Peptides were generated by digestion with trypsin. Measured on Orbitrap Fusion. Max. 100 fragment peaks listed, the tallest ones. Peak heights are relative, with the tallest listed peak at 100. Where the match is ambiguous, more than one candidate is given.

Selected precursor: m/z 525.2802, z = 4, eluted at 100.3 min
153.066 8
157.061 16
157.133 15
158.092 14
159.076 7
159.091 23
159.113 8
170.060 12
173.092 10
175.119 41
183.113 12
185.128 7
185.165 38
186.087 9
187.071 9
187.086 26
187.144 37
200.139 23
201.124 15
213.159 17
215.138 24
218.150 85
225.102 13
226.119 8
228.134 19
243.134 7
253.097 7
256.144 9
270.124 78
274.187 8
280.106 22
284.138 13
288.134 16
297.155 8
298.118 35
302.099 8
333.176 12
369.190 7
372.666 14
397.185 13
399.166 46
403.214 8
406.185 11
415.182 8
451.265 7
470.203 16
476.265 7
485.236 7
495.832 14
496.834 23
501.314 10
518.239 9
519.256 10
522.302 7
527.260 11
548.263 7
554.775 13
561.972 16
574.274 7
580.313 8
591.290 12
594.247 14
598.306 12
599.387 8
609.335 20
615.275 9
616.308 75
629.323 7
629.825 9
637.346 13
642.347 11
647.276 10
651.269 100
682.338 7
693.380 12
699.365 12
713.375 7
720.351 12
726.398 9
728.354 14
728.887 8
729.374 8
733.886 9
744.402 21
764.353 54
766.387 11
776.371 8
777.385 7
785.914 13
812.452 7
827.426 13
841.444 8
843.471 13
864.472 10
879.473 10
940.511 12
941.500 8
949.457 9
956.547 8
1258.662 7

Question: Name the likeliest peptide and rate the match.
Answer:
1. EWVLNAKDADLVKPWDAK (secure)

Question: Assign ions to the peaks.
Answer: 159.091: Imm-W, 200.139: y2-18, 201.124: y2-17, 218.150: y2, 288.134: a2, 298.118: b2-18, 302.099: int DAD, 333.176: y3, 397.185: b3-18, 399.166: int PWD, 415.182: int DADL, 470.203: int PWDA, 519.256: y4, 527.260: int KPWD, 561.972: y15^3+, 616.308: y5, 629.323: y11^2+, 629.825: y11^2+ M+1, 693.380: y12^2+, 726.398: y6-18, 728.887: y13^2+, 744.402: y6, 785.914: y14^2+, 843.471: y7, 956.547: y8

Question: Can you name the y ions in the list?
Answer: y2, y3, y4, y5, y6, y7, y8, y11, y12, y13, y14 and y15.

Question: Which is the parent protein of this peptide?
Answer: Fatty oxidation complex, alpha subunit (fabJ-1, Q5LPC8, Ruegeria pomeroyi), residues 209 to 226.

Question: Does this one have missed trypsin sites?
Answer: Cleavage was missed after K7, for a total of 1.